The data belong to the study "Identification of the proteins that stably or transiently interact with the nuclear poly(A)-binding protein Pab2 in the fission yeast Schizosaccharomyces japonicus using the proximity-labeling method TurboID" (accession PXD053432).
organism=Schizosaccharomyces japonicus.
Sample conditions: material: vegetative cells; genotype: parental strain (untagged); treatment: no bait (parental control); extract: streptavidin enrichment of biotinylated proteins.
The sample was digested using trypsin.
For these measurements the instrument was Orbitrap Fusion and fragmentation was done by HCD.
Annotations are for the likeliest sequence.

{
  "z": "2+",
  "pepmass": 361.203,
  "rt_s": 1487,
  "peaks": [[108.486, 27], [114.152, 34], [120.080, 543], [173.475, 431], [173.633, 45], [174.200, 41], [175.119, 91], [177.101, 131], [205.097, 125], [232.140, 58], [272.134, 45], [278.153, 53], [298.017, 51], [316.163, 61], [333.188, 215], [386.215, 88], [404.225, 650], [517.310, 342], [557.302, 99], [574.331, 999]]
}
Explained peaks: 175.119 [y1]; 232.140 [y2]; 333.188 [y3]; 404.225 [y4]; 517.310 [y5]; 574.331 [y6]; 205.097 [b2]; 316.163 [y3-NH3]; 386.215 [y4-H2O]; 557.302 [y6-NH3]; 177.101 [a2]; 120.080 [immonium F]
Leading candidate: FGLATGR
Chance of being right: 0.99
Modified residues: none | Chemical formula: C32H52N10O9 | Backbone bonds with an ion: 6 of 6 | Protein: Fatty acid synthase subunit alpha (fas2, B6K892) | Residues: 253-259 | Taxon: Schizosaccharomyces japonicus